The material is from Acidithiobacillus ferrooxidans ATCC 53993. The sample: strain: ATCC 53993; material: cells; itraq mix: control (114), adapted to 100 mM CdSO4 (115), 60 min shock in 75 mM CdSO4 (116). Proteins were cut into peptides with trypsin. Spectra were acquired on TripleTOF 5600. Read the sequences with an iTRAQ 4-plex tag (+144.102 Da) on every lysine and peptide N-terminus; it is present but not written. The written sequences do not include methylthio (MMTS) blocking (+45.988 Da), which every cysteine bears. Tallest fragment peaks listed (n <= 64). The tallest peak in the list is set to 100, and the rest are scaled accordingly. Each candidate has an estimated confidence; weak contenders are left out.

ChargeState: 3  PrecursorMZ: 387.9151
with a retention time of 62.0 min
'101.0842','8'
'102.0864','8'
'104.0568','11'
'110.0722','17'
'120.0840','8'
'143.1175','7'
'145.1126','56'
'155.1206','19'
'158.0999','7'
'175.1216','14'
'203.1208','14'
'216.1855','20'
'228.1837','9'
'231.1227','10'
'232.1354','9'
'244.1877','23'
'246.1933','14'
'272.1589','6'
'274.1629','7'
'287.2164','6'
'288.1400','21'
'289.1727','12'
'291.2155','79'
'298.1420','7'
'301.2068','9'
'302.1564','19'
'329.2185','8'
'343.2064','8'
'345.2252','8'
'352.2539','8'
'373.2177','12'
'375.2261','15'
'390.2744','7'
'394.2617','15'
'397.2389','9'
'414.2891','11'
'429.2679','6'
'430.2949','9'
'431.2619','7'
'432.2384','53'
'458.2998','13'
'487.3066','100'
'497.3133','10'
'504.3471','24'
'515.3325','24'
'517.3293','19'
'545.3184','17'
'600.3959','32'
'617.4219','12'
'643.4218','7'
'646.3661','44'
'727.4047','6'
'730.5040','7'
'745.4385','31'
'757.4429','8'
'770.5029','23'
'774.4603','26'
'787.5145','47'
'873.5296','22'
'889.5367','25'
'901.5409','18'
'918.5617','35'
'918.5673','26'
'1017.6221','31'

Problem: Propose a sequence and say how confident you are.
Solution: {"VMGLIGRK": "confident"}

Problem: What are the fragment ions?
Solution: 216.1855 [a1], 291.2155 [y1], 394.2617 [y6++], 430.2949 [y2-NH3], 432.2384 [b3], 487.3066 [y3-NH3], 504.3471 [y3], 517.3293 [a4], 545.3184 [b4], 600.3959 [y4-NH3], 617.4219 [y4], 730.5040 [y5], 770.5029 [y6-NH3], 787.5145 [y6], 901.5409 [y7-NH3], 918.5673 [y7]

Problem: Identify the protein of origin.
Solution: Large ribosomal subunit protein uL3 (rplC, B5ELX9), residues 2 to 9.

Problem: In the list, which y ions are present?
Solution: y1, y3, y4, y5, y6 and y7.